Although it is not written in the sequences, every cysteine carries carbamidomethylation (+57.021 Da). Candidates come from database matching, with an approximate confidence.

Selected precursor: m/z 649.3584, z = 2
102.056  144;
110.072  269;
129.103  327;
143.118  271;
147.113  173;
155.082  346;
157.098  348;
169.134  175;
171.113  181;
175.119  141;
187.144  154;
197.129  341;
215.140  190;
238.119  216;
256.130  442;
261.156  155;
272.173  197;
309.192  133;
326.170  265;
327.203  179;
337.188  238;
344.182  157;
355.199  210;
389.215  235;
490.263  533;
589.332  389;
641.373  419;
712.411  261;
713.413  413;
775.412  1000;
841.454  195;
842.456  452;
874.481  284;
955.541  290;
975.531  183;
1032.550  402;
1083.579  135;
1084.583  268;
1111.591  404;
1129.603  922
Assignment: LTELEAGQIAPR - high, 99%
Modified residues: none | Molecular formula: C56H96N16O19 | Theoretical neutral mass: 1296.7038 Da | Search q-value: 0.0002 | Observed mass: 1296.702 Da | Residues the ladder does not order: L1-T2, G7-A10
Matched peaks: 102.056 = immonium E, 175.119 = y1, 187.144 = a2, 197.129 = b2-H2O, 215.140 = b2, 272.173 = y2, 326.170 = b3-H2O, 344.182 = b3, 641.373 = y6, 712.411 = y7, 841.454 = y8, 1083.579 = y10

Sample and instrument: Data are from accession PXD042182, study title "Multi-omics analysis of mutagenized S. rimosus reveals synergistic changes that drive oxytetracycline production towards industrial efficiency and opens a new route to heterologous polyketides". The sample was prepared from Streptomyces rimosus subsp. rimosus. Conditions of this sample: material: cells. The protease used was trypsin. The mass spectrometer used for acquisition was Q Exactive HF. Fragments with a clear isotope pattern were recalculated as singly charged ions.